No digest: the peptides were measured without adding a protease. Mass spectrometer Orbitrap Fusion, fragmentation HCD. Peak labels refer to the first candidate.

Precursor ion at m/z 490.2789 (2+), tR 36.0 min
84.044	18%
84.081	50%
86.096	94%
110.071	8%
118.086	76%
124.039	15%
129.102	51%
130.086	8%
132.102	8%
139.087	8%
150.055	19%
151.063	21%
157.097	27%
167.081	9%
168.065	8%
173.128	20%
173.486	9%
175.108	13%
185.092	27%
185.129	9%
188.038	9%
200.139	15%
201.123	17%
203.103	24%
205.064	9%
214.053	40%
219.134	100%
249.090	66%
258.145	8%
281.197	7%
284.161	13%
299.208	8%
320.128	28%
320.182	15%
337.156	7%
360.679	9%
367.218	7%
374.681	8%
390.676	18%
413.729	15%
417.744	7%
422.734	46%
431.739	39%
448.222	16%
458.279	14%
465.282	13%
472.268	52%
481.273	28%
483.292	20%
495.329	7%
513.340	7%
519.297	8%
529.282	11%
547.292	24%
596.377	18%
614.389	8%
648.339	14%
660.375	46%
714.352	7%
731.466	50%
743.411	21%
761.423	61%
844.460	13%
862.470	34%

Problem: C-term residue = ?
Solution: Valine, V.

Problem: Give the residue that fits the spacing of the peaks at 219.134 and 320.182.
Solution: The step is 101.048; threonine (T) has residue mass 101.048 and matches it.

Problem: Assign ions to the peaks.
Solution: y1 118.086, y2 219.134, y3 320.182, y7 731.466, b2 249.090, b3 320.128, b4 448.222, b5 547.292, b6 660.375, b7 761.423, b8 862.470, b8^2 431.739, y2-H2O 201.123, b2-CH4SO 185.092, b5-CH4SO 483.292, b5-H2O 529.282, b6-CH4SO 596.377, b7-H2O 743.411, b8-H2O 844.460, b8-H2O^2 422.734, a5 519.297, prec-CH4SO^2 458.279, prec-H2O^2 481.273, internal TT-CO 175.108, internal AK 200.139, internal TT 203.103, internal AKV 299.208, Imm-K-NH3 84.081, Imm-L/I 86.096

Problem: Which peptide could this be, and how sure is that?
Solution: TM[+15.9949]AKVITTV
Assignment confidence: secure
Other candidates: none

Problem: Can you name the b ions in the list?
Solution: b2, b3, b4, b5, b6, b7 and b8.

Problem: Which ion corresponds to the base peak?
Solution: m/z 219.134 is identified as y2, representing the last 2 residues (TV), charge 1+.

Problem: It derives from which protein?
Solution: Golgin subfamily A member 4 (GOLGA4, Q13439), residues 2193 to 2201.

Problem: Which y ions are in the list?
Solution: y1, y2, y3 and y7.